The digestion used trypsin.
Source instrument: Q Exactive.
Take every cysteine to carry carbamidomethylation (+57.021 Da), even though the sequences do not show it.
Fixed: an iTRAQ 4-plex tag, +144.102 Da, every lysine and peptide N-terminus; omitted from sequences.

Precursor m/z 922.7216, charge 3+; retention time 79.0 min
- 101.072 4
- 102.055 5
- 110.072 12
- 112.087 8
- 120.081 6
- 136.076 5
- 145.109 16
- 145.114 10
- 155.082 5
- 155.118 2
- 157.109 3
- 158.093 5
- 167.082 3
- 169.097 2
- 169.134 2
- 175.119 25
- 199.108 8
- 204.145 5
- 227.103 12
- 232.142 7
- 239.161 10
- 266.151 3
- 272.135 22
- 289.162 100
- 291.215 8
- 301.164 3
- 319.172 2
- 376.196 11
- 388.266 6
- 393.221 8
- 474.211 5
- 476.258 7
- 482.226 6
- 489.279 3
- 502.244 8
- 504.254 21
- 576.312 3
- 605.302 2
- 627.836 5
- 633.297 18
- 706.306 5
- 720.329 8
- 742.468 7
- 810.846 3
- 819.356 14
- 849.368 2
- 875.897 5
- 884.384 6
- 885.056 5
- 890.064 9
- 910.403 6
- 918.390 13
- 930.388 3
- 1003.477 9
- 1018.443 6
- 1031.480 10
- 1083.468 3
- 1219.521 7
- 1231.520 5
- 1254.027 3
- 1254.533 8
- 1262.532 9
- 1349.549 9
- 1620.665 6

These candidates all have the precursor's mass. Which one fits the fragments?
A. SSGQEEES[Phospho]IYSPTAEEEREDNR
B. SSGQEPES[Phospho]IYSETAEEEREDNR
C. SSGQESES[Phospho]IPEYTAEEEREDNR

(C)

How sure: almost certain
Assigned peaks: 175.119 y1, 289.162 y2, 474.211 y7^2+, 706.306 y11^2+, 819.356 y13^2+, 875.897 y14^2+, 232.142 b1, 319.172 b2, 376.196 b3, 504.254 b4, 633.297 b5, 720.329 b6, 849.368 b7, 157.109 y1-H2O, 158.093 y1-NH3, 272.135 y2-NH3, 930.388 y7-NH3, 1231.520 y10-NH3, 1620.665 y13-NH3, 810.846 y13-NH3^2+, 910.403 y15-H3PO4^2+, 1018.443 y17-H3PO4^2+, 301.164 b2-H2O, 918.390 b8-H3PO4, 1031.480 b9-H3PO4, 204.145 a1, 476.258 a4, 605.302 a5, 890.064 p-H3PO4^3+, 199.108 int. PE-CO, 227.103 int. PE, 101.072 imm Q, 102.055 imm E, 112.087 imm R-NH3, 136.076 imm Y, 145.109 cleaved tag